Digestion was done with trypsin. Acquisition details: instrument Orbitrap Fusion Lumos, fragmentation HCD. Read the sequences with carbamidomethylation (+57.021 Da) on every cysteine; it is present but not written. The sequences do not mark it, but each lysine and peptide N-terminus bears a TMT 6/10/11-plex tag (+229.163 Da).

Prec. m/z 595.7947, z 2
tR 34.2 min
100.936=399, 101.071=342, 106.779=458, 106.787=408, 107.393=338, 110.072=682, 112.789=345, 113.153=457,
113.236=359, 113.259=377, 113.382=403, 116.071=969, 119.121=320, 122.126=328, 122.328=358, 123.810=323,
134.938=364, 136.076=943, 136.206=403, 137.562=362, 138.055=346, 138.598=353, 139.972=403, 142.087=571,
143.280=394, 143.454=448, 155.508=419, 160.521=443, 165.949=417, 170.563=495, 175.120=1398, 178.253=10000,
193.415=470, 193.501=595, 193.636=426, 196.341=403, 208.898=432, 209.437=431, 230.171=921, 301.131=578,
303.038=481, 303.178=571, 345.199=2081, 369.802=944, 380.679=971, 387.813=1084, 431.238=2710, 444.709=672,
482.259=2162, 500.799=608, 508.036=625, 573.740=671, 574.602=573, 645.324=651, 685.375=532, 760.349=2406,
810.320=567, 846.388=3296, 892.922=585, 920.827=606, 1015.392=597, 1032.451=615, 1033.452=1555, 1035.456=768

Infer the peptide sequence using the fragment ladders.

Precursor m/z = 595.7947, charge = 2+, neutral mass = 1189.575 Da.

In the y series, reading runs from the C-terminus and begins at water plus a proton (19.018):
y1 175.120: +156.102 = R
y2 303.178: +128.058 = Q
y3 431.238: +128.060 = Q
y ion 846.388: +415.150 = a gap, not read here
From the final y ion to the full peptide (MH+): 344.19 = D with the terminal +229.16

b-ion ladder, read starting at the N-terminus, from a single proton (1.007):
b1 345.199: +344.192 = D with the terminal +229.16
b2 482.259: +137.060 = H
b3 645.324: +163.065 = Y
b4 760.349: +115.025 = D
Gap from the last b ion to MH+ - H2O: 412.22 = a gap, not read here

Match: DHYDQQR, calculated mass 1189.568 Da.

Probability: 98%
Labelled peaks: y6 846.39 | y3 431.24 | b4 760.35 | b2 482.26 | b1 345.20 | y1 175.12 | b4 2+ 380.68 | imm Y 136.08 | intact tag 230.17 | imm H 110.07 | b5 2+ 444.71 | b3 645.32 | y2 303.18 | imm Q 101.07